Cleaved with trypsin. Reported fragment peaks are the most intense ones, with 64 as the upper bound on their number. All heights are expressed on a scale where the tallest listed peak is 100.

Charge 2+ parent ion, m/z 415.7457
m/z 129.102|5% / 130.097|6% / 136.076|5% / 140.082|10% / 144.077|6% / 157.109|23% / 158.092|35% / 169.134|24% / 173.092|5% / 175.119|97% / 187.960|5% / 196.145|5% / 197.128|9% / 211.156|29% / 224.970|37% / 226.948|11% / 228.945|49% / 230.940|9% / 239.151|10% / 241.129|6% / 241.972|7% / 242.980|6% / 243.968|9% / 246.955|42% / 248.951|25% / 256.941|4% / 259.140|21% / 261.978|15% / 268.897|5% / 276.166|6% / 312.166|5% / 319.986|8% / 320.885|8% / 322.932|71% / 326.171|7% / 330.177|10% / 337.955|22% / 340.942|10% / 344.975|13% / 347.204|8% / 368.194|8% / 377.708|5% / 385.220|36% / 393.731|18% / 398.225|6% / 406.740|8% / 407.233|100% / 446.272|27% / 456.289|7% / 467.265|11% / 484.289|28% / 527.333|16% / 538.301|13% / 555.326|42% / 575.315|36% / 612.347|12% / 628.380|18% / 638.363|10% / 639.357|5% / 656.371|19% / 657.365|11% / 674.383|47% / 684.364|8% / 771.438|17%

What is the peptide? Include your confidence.
RVEVATR, probability 99%

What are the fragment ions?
{"157.109": "y1-H2O", "158.092": "y1-NH3", "173.092": "AT internal", "175.119": "y1", "239.151": "b2-NH3", "259.140": "y2-NH3", "276.166": "y2", "330.177": "y3-NH3", "347.204": "y3", "368.194": "b3-NH3", "385.220": "b3", "406.740": "p-H2O++", "407.233": "p-NH3++", "446.272": "y4", "467.265": "b4-NH3", "484.289": "b4", "527.333": "a5", "538.301": "b5-NH3", "555.326": "b5", "575.315": "y5", "628.380": "a6", "638.363": "b6-H2O", "656.371": "b6", "674.383": "y6"}

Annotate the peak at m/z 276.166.
m/z 276.166, ion y2, the last 2 residues (TR), charge 1+.

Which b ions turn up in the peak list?
b3, b4, b5 and b6.

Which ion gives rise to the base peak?
mz=407.233; ion=p-NH3++; description=the whole peptide after loss of ammonia